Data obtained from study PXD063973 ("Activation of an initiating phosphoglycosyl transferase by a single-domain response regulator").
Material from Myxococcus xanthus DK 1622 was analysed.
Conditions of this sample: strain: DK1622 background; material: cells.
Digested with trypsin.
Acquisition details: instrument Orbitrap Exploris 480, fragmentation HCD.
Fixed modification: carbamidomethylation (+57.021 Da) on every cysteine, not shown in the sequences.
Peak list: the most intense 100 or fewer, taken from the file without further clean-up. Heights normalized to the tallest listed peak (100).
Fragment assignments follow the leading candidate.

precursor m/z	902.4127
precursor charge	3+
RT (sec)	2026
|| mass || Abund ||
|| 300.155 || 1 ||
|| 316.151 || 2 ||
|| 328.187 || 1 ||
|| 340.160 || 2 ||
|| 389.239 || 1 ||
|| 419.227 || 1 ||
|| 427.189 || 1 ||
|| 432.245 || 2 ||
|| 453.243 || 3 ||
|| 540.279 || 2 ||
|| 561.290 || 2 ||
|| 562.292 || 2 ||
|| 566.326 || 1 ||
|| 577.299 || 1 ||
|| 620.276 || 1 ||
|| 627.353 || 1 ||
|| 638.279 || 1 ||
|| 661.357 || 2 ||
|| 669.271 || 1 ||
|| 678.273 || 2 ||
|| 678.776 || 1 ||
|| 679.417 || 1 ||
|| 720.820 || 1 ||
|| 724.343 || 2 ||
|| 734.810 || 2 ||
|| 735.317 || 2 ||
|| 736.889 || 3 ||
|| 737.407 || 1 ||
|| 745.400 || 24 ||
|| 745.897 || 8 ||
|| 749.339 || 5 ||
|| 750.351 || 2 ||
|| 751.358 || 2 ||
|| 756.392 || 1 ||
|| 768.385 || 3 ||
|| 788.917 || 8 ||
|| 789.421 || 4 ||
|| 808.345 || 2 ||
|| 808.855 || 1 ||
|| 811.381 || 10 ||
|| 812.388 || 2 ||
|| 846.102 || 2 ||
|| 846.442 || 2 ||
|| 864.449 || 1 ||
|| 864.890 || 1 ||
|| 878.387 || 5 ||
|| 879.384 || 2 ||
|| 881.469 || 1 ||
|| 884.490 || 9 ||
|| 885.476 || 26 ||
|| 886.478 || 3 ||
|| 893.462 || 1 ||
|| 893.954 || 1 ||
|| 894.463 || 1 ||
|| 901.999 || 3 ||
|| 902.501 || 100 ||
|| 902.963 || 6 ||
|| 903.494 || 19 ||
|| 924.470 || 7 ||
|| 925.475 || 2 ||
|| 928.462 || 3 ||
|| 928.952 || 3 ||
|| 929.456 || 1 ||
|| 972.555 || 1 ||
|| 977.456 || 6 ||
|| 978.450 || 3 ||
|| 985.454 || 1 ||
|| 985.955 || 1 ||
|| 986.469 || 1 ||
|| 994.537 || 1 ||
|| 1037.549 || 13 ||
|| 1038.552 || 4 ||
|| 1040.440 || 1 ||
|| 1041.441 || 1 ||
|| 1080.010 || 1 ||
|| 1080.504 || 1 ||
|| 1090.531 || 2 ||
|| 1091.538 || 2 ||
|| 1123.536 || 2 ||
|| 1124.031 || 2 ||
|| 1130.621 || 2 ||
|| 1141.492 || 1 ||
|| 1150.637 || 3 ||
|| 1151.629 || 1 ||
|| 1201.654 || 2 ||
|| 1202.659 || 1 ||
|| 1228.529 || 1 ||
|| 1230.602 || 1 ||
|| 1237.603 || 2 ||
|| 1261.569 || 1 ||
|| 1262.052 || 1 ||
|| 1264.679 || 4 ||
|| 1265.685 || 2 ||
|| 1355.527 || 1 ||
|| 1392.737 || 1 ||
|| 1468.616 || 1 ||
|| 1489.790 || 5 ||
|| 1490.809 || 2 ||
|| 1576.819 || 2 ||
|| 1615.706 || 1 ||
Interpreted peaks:
419.227 y5
577.299 y7
749.339 y9
878.387 y10
977.456 y11
1090.531 y12
1237.603 y13
751.358 y15^2
928.462 y19^2
1080.010 y22^2
1123.536 y23^2
300.155 b3
1355.527 b13
1468.616 b14
1615.706 b15
879.384 y10+i
1080.504 y22^2+i
1091.538 y12+i
1124.031 y23^2+i
Shortlist:
1) LADCSSTDPGLSELFIVEGDSAGGSAK with a sodium ion in place of a proton (+21.982 Da) (unlocalised) - good
From protein: DNA topoisomerase (ATP-hydrolyzing) (MXAN_2483, Q1D9H0)
Precursor neutral mass: 2704.216 Da